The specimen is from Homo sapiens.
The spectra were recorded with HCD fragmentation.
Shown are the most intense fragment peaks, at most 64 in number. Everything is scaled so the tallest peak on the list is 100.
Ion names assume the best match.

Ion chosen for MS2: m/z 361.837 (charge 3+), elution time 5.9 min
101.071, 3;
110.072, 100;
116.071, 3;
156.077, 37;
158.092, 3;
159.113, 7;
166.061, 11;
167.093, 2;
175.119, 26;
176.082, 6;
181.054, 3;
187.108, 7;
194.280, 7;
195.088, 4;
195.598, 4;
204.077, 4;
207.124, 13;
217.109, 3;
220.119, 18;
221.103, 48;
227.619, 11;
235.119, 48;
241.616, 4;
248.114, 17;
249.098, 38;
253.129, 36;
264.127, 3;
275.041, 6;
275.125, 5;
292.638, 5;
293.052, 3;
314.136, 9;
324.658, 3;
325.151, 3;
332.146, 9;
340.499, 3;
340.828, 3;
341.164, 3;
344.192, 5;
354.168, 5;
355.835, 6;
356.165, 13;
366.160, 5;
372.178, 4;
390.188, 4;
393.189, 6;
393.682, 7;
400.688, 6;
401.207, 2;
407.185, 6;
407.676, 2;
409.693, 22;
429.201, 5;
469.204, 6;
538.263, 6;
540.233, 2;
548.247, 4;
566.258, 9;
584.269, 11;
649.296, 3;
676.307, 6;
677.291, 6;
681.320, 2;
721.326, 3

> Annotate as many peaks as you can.
110.07  imm(H)
235.12  y2-H2O
249.10  b2-NH3
156.08  y1
253.13  y2
409.69  y7(2+)
248.11  b2-H2O
356.17  precursor-NH3(3+)
584.27  y5
566.26  internal-PHGHH
332.15  internal-HGH
677.29  b6-NH3
469.20  internal-HGHH
407.19  b7-H2O(2+)
355.84  precursor-H2O(3+)
676.31  b6-H2O
429.20  internal-HPHG
275.13  internal-HH
292.64  y5(2+)
195.09  internal-HG
372.18  y3-H2O
241.62  b4-H2O(2+)
195.60  y3(2+)
390.19  y3
101.07  a1
264.13  y4(2+)
721.33  y6
407.68  b7-NH3(2+)
167.09  internal-HG-CO
540.23  b5-NH3

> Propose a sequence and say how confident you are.
QHPHGHHPH 99%

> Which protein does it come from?
Histidine-rich glycoprotein (HRG, P04196), residues 359 to 367.

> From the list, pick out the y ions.
y1, y2, y3, y4, y5, y6 and y7.

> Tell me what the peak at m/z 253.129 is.
The peak at m/z 253.129 is assigned to y2, which represents the last 2 residues (PH), charge 1+.

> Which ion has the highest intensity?
Ion: imm(H). m/z: 110.072. Corresponds to the immonium ion of histidine.